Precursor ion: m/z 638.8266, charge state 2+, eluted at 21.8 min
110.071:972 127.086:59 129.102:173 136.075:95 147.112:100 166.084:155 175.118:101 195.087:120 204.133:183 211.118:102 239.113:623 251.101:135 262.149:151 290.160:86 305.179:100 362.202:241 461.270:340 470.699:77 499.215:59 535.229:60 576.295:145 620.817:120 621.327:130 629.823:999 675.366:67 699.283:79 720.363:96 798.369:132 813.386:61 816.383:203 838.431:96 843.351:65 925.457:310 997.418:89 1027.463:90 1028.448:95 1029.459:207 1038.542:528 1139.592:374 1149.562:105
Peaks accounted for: 629.823 parent-H2O++ | 110.071 imm(H) | 239.113 b_2 | 1038.542 y_10 | 1139.592 y_11 | 461.270 y_5 | 925.457 y_9 | 362.202 y_4 | 816.383 b_7 | 204.133 y_2 | 129.102 y_1-H2O | 576.295 y_6 | 251.101 internal SY | 798.369 b_7-H2O | 211.118 a_2 | 305.179 y_3 | 147.112 y_1 | 838.431 y_8 | 136.075 imm(Y) | 675.366 y_7
Likeliest peptide: HTLSYVDVGTGK (prob. 0.99)
Elemental formula: C56H89N15O19 | Protein match: Succinate dehydrogenase [ubiquinone] flavoprotein subunit, mitochondrial (SDHA, P31040) | Taxon: Homo sapiens | Neutral mass: 1275.639 Da | Order not shown by the fragments: none

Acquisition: Sample source (organism): Homo sapiens. Sample conditions: material: colon biopsy tissue; clinical group: severe ulcerative colitis; treatment: none (no infliximab history). Digest: trypsin. Spectra from Orbitrap Exploris 480, fragmentation method HCD.